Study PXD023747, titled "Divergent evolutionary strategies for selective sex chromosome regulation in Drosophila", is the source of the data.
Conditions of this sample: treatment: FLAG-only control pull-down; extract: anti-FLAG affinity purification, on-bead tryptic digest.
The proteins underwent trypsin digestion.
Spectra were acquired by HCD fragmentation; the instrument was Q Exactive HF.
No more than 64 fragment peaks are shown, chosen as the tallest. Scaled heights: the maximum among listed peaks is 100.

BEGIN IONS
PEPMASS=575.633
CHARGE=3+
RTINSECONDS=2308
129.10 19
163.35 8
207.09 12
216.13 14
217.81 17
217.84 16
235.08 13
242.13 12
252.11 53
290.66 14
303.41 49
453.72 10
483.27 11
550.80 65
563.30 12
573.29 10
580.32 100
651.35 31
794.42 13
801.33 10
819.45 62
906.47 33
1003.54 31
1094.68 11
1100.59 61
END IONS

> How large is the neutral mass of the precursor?
1723.877 Da, which is the difference m/z − 1.00728 multiplied by 3.

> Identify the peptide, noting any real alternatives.
HNTGSKPPSPAAPPPNR
Est. probability: 99%

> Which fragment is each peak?
216.13: int SK; 235.08: b2-17; 242.13: y4^2; 252.11: b2; 290.66: y5^2; 453.72: b9^2; 483.27: y4; 550.80: y11^2; 563.30: y5-17; 573.29: b12^2; 580.32: y5; 651.35: y6; 794.42: y16^2; 819.45: y8; 906.47: y9; 1003.54: y10; 1100.59: y11

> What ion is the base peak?
Ion: y5. m/z: 580.32. Corresponds to the last 5 residues (PPPNR), charge 1+.

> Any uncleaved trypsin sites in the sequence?
There are none.

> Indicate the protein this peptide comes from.
SANT domain-containing protein (Dvir\GJ16605, A0A0Q9W733), residues 2109 to 2125.